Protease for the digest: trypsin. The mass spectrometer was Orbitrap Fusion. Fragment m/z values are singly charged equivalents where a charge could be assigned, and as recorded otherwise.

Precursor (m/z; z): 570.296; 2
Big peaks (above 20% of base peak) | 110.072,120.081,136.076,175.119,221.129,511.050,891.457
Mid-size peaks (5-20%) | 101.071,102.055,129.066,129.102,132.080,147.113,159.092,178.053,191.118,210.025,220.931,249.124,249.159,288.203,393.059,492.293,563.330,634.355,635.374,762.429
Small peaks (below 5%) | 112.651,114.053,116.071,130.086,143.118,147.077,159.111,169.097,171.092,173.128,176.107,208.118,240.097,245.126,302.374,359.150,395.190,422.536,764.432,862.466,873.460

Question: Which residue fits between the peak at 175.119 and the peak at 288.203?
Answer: Gap: 113.084 | Match: leucine or isoleucine (L/I) | Residue mass: 113.084

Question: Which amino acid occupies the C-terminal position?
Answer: R, arginine.

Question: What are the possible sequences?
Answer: TFEQAAGFLR
Match confidence: 0.99
Lower-ranked matches: nothing close

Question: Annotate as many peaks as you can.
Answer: 101.071 is imm Q, 102.055 is imm E, 120.081 is imm F, 129.066 is internal AG, 175.119 is y1, 221.129 is a2, 249.124 is b2, 288.203 is y2, 492.293 is y4, 563.330 is y5, 762.429 is y7, 873.460 is y8-H2O

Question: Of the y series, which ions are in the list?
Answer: y1, y2, y4, y5 and y7.